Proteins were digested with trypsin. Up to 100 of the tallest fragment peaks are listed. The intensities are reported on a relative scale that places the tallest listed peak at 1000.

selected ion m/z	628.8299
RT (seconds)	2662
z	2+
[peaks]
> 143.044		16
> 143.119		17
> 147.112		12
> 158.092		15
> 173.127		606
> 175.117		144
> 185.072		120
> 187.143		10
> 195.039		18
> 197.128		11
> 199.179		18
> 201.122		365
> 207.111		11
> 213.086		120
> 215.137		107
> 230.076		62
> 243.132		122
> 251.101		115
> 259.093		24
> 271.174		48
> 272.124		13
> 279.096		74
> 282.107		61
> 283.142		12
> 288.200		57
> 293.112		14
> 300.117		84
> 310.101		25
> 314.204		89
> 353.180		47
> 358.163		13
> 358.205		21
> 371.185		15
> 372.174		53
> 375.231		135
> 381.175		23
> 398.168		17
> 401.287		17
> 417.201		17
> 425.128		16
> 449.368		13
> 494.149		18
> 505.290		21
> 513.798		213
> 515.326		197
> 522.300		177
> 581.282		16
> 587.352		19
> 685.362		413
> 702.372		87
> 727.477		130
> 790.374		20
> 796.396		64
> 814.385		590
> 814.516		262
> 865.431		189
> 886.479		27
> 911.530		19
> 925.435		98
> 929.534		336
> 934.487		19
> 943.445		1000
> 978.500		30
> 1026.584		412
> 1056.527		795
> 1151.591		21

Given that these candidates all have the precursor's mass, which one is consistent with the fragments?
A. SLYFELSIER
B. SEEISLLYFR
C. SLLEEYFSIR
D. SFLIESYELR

Selected: C, SLLEEYFSIR.

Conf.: 0.99
Fragment ions:
158.09: y1-NH3
173.13: a2
175.12: y1
201.12: b2
215.14: internal-LE-CO
243.13: internal-LE
259.09: internal-EE
271.17: y2-NH3
288.20: y2
293.11: internal-EY
314.20: b3
358.21: y3-NH3
372.17: internal-LEE
375.23: y3
398.17: internal-YFS
522.30: y4
685.36: y5
796.40: y6-H2O
925.44: y7-H2O
943.45: y7
1056.53: y8
1151.59: y9-H2O